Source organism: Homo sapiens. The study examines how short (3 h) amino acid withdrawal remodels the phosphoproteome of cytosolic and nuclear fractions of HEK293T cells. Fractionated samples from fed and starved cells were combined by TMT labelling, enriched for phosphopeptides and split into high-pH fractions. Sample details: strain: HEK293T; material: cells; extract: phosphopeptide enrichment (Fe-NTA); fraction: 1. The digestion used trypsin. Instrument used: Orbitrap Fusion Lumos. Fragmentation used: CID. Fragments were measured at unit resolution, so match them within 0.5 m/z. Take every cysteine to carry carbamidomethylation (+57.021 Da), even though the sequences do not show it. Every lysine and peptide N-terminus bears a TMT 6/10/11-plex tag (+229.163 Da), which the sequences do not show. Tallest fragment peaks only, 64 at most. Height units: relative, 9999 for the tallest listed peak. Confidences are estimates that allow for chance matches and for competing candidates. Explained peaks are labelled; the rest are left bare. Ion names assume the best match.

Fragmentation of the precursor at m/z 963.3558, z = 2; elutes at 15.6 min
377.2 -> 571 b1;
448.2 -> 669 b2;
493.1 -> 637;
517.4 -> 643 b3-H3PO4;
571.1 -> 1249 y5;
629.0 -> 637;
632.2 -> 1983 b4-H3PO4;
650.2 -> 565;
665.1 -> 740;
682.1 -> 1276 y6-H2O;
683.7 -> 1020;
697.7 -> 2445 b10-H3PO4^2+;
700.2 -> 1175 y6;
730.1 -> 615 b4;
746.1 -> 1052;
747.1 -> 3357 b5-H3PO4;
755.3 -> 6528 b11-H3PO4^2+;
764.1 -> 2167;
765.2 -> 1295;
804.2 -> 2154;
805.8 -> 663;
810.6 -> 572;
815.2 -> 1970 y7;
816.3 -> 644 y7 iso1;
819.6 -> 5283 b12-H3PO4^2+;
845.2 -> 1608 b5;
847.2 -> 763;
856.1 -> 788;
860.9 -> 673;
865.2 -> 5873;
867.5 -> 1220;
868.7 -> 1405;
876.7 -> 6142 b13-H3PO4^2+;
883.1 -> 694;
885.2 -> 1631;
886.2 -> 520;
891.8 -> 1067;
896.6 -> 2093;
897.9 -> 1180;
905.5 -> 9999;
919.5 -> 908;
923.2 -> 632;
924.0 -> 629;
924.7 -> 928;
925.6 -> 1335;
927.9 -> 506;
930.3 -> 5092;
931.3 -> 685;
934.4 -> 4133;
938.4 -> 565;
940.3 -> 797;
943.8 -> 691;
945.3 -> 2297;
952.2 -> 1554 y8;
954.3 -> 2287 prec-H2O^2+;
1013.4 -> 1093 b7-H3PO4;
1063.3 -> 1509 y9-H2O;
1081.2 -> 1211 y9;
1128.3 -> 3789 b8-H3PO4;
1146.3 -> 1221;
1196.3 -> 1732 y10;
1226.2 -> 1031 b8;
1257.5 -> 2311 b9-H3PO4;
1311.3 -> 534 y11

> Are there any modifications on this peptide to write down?
Yes, it bears phosphorylation on S3.

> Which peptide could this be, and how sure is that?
{"FAS(ph)DDEHDEHDENG": 0.99}